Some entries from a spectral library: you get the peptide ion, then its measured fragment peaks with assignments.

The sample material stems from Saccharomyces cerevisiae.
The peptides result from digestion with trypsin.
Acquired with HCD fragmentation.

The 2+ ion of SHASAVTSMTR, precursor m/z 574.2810
110.072 186 imm. H
152.083 109
175.119 105 y1
197.105 122 a2
208.072 211
225.100 989 b2
278.126 85 b3-H2O
296.137 341 b3
423.165 87
446.926 87
488.400 82
694.356 117 y6
747.732 76
765.396 104 y7
794.623 87
852.425 473 y8
923.465 999 y9
Conf.: very high, 99%

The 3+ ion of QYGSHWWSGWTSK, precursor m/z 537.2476
101.071 87 a1
110.072 263 imm. H
129.103 226 y1-H2O
130.066 785
130.087 115 y1-NH3
131.119 214
132.082 54
136.076 442 imm. Y
147.113 246 y1
153.067 45
159.092 999
170.061 38
187.088 66
202.087 45
214.156 39
216.136 64 y2-H2O
225.099 58 int(SH)
225.126 104
234.146 254 y2
242.151 225
244.109 50 int(GW)
246.098 38
246.125 67
247.109 548
264.132 100 a2
264.625 50
275.102 83 b2-NH3
281.053 52
282.054 76
282.119 148 int(GSH)
331.142 86 b3-H2O
335.195 273 y3
345.172 52
347.232 57
371.162 61 b6-H2O^2
416.040 49
418.175 74 b4-H2O
450.696 156
468.202 78 int(GSHW)
471.273 113
476.273 46
521.275 70 y4
527.236 135
528.227 110
555.234 233 b5-H2O
556.221 208 b5-NH3
557.232 49
578.297 216 y5
587.780 75 y9^2
589.355 96
659.805 105 y11^2
660.299 80
665.327 447 y6
700.393 41
714.305 71
718.400 151
741.314 81 b6-H2O
742.300 110 b6-NH3
831.485 420
851.408 293 y7
868.351 47
942.521 85
959.550 59
1037.487 181 y8
Conf.: very high, 99%